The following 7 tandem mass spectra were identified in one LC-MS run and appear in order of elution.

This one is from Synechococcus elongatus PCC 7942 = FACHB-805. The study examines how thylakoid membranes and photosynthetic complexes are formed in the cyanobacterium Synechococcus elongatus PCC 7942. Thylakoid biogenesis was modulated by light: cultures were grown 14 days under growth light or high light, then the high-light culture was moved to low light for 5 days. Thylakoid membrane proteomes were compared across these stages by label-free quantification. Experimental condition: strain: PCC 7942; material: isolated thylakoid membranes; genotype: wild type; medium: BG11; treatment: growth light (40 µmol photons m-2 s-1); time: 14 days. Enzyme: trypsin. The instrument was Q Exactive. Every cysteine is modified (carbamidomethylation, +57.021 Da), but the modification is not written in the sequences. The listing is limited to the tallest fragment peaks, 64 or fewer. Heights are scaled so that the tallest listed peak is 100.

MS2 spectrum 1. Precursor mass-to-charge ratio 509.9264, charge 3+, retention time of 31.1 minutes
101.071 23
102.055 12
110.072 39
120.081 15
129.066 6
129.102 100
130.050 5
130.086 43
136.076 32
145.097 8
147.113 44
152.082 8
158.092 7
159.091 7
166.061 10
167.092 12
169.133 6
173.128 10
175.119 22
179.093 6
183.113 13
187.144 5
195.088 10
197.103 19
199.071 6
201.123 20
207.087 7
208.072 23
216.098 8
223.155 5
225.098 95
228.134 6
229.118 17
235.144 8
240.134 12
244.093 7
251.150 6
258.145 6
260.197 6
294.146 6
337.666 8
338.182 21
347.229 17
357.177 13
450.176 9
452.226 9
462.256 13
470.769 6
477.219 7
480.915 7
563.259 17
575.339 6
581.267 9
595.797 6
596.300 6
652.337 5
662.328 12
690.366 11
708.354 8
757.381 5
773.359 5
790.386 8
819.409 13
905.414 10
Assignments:
147.113	y1+
260.197	y2+
347.229	y3+
462.256	y4+
575.339	y5+
690.366	y6+
819.409	y7+
595.797	y10++
652.337	y11++
480.915	y12+++
225.098	b2+
338.182	b3+
452.226	b4+
581.267	b5+
477.219	b8++
129.102	y1-H2O+
130.086	y1-NH3+
207.087	b2-H2O+
563.259	b5-H2O+
197.103	a2+
173.128	internal SL-CO
183.113	internal SL-H2O
201.123	internal SL
216.098	internal NE-CO
223.155	internal HL-CO
228.134	internal LN
229.118	internal DL
240.134	internal EK-H2O
244.093	internal NE
251.150	internal HL
258.145	internal EK
357.177	internal LNE
102.055	Imm-E
110.072	Imm-H
596.300	y10++ isotope
Matches:
  SHLNEKEDLDSLK | 0.99
Modified residues: none | Cleavages seen: 12 of 12 | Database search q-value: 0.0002

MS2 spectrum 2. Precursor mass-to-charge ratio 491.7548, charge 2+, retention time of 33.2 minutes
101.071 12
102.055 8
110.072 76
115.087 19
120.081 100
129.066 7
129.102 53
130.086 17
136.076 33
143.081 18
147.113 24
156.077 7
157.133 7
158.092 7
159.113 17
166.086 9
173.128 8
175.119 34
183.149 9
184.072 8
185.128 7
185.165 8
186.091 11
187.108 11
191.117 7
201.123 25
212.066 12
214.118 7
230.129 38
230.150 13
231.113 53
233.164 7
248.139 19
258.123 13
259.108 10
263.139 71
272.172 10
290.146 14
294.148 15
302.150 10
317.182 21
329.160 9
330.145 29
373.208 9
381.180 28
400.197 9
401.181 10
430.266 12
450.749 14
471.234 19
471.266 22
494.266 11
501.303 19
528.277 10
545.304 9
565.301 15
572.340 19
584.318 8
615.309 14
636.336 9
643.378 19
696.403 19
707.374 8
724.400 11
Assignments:
147.113	y1+
294.148	y2+
381.180	y3+
494.266	y4+
565.301	y5+
636.336	y6+
707.374	y7+
129.102	y1-H2O+
130.086	y1-NH3+
230.150	y2-CH4SO+
317.182	y3-CH4SO+
430.266	y4-CH4SO+
501.303	y5-CH4SO+
572.340	y6-CH4SO+
643.378	y7-CH4SO+
258.123	b2-H2O+
259.108	b2-NH3+
329.160	b3-H2O+
330.145	b3-NH3+
400.197	b4-H2O+
401.181	b4-NH3+
471.234	b5-H2O+
584.318	b6-H2O+
101.071	a1+
248.139	a2+
214.118	internal AAA
120.081	Imm-F
Matches:
  QFAAALSM(+15.99)K | 0.99
Modified residues: oxidation on M8 | Cleavages seen: 7 of 8 | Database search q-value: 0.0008

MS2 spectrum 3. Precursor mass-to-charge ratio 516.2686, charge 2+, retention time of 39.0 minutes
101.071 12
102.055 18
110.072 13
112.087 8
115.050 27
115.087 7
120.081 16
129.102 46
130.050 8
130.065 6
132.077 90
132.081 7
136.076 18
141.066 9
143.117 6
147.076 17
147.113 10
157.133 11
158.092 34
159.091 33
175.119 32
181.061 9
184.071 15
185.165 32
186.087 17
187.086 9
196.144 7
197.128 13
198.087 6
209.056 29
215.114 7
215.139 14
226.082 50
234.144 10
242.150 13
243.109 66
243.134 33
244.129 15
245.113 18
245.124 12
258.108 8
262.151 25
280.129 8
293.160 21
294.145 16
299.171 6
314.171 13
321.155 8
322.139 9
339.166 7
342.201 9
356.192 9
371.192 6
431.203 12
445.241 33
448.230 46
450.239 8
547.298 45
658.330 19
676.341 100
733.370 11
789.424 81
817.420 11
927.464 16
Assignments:
175.119	y1+
262.151	y2+
448.230	y3+
547.298	y4+
676.341	y5+
789.424	y6+
243.109	b2+
356.192	b3+
158.092	y1-NH3+
245.124	y2-NH3+
431.203	y3-NH3+
658.330	y5-H2O+
450.239	y7-H2O++
226.082	b2-NH3+
339.166	b3-NH3+
215.114	a2+
215.139	internal IE-CO
242.150	internal QI
243.134	internal IE
342.201	internal IEV
371.192	internal QIE
101.071	Imm-Q
102.055	Imm-E
112.087	Imm-R-NH3
159.091	Imm-W
Matches:
  NQIEVWSR | 0.99
Modified residues: none | Cleavages seen: 6 of 7 | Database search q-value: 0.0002

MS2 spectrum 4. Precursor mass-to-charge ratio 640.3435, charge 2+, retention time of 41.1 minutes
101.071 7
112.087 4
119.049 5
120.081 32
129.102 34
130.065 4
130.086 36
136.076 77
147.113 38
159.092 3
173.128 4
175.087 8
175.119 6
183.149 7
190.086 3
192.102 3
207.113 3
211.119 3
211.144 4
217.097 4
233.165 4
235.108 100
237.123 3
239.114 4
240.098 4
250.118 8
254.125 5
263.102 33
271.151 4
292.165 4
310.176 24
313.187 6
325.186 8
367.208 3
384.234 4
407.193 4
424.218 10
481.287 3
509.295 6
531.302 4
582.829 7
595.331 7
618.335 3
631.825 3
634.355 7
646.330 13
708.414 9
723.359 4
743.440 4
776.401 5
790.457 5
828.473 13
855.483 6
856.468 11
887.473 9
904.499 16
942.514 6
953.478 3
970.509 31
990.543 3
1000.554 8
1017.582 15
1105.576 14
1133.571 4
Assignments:
147.113	y1+
310.176	y2+
424.218	y3+
634.355	y5+
790.457	y6+
904.499	y7+
1017.582	y8+
509.295	y8++
582.829	y9++
263.102	b2+
646.330	b5+
856.468	b7+
970.509	b8+
1133.571	b9+
129.102	y1-H2O+
130.086	y1-NH3+
292.165	y2-H2O+
407.193	y3-NH3+
887.473	y7-NH3+
1000.554	y8-NH3+
953.478	b8-NH3+
235.108	a2+
618.335	a5+
828.473	a7+
942.514	a8+
1105.576	a9+
631.825	prec-NH3++
183.149	internal PI-CO
211.144	internal PI
271.151	internal NR
325.186	internal PIN
384.234	internal LNR
481.287	internal LNRP
531.302	internal FLNR
112.087	Imm-R-NH3
120.081	Imm-F
136.076	Imm-Y
Matches:
  DFLNRPINYK | 0.99
Modified residues: none | Cleavages seen: 8 of 9 | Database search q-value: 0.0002

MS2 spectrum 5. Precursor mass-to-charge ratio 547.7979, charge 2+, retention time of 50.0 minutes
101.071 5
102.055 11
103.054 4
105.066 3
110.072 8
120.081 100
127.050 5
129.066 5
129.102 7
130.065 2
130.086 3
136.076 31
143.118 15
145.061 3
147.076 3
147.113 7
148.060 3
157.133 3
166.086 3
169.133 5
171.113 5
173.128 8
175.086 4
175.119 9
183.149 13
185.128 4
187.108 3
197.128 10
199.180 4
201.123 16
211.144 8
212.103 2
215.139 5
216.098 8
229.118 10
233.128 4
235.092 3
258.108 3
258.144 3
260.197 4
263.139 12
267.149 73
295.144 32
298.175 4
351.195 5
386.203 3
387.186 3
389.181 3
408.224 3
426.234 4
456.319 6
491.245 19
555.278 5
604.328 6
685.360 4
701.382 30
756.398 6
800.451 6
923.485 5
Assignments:
147.113	y1+
491.245	y4+
604.328	y5+
701.382	y6+
351.195	y6++
800.451	y7+
295.144	b2+
129.102	y1-H2O+
130.086	y1-NH3+
258.144	y2-H2O+
386.203	y3-H2O+
387.186	y3-NH3+
267.149	a2+
169.133	internal VP-CO
173.128	internal LS-CO
183.149	internal PL-CO
197.128	internal VP
201.123	internal LS
211.144	internal PL
216.098	internal SQ
258.108	internal QE
298.175	internal PLS
426.234	internal PLSQ
555.278	internal PLSQE
101.071	Imm-Q
102.055	Imm-E
120.081	Imm-F
Matches:
  FFVPLSQEK | 0.99
Modified residues: none | Cleavages seen: 5 of 8 | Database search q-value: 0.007

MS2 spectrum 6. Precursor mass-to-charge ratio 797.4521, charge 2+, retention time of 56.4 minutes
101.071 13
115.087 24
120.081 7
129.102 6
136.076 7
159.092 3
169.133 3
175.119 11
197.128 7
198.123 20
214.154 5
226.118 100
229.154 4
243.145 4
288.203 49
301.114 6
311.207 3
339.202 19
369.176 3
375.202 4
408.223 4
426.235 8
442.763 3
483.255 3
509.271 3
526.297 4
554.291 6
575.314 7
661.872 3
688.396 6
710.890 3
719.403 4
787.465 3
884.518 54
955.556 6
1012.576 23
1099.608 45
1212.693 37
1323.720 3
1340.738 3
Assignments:
175.119	y1+
288.203	y2+
575.314	y5+
688.396	y6+
787.465	y7+
884.518	y8+
442.763	y8++
955.556	y9+
1012.576	y10+
1099.608	y11+
1212.693	y12+
1340.738	y13+
719.403	y14++
1323.720	y13-NH3+
661.872	y13-H2O++
710.890	y14-NH3++
129.102	a2+
169.133	internal VP-CO
197.128	internal VP
198.123	internal PQ-CO
226.118	internal PQ
339.202	internal PQL
426.235	internal PQLS
483.255	internal PQLSG
554.291	internal PQLSGA
101.071	Imm-Q
Matches:
  GVPQLSGAPVLATDLR | 0.99
Modified residues: none | Cleavages seen: 12 of 15 | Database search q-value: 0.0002

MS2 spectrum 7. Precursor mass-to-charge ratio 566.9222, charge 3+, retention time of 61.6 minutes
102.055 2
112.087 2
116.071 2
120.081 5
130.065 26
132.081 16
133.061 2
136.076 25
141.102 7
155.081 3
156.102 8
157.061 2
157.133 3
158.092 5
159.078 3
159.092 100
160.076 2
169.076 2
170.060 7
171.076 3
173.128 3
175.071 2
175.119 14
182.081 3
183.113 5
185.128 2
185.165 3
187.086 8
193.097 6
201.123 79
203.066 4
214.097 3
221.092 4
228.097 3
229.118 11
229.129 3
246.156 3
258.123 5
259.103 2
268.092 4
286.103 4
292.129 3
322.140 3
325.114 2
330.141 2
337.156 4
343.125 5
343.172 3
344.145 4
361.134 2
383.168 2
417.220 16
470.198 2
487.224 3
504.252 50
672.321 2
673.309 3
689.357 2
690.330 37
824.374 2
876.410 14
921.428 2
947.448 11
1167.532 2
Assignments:
175.119	y1+
246.156	y2+
417.220	y4+
504.252	y5+
690.330	y6+
876.410	y7+
947.448	y8+
1167.532	y10+
229.118	b2+
344.145	b3+
158.092	y1-NH3+
229.129	y2-NH3+
343.172	y3-NH3+
487.224	y5-NH3+
672.321	y6-H2O+
673.309	y6-NH3+
337.156	y6-NH3++
201.123	a2+
159.078	internal TG
175.071	internal DS-CO
193.097	internal GY-CO
203.066	internal DS
221.092	internal GY
258.123	internal AW
259.103	internal SGN
292.129	internal GYA
322.140	internal TGY
330.141	internal SGNA
361.134	internal DSTG
112.087	Imm-R-NH3
136.076	Imm-Y
159.092	Imm-W
Matches:
  DIDSTGYAWWSGNAR | 0.99
Modified residues: none | Cleavages seen: 10 of 14 | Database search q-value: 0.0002